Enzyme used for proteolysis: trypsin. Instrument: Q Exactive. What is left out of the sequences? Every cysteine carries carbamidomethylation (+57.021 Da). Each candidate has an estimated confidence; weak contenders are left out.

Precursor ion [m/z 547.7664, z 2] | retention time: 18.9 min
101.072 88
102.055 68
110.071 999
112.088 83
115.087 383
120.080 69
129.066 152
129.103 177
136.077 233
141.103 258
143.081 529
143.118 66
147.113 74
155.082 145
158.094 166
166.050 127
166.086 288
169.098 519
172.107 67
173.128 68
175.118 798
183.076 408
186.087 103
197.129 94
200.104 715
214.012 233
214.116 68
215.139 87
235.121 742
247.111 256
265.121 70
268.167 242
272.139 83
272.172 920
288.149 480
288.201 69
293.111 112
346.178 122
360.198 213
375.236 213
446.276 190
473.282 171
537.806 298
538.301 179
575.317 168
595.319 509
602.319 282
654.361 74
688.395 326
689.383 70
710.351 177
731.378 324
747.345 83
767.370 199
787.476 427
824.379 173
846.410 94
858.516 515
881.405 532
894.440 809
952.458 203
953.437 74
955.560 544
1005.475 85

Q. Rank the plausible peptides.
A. AAAGGGN[Deamidated]GYSLR
Confidence: confident

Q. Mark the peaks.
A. 112.088 imm. R-NH3 | 115.087 a2 | 136.077 imm. Y | 143.081 b2 | 158.094 y1-NH3 | 175.118 y1 | 186.087 AGG internal | 200.104 AAG internal | 214.116 b3 | 288.201 y2 | 375.236 y3 | 538.301 y4 | 595.319 y5 | 710.351 y6 | 767.370 y7 | 824.379 y8 | 881.405 y9 | 952.458 y10 | 1005.475 y11-H2O

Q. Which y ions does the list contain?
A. y1, y2, y3, y4, y5, y6, y7, y8, y9 and y10.

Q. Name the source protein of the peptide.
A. MCE family protein (mce-1, A0A045JX82), residues 311 to 322.

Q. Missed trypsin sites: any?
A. No missed sites.

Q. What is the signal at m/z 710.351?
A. At m/z 710.351 the ion is y6, which denotes the last 6 residues (NGYSLR), charge 1+.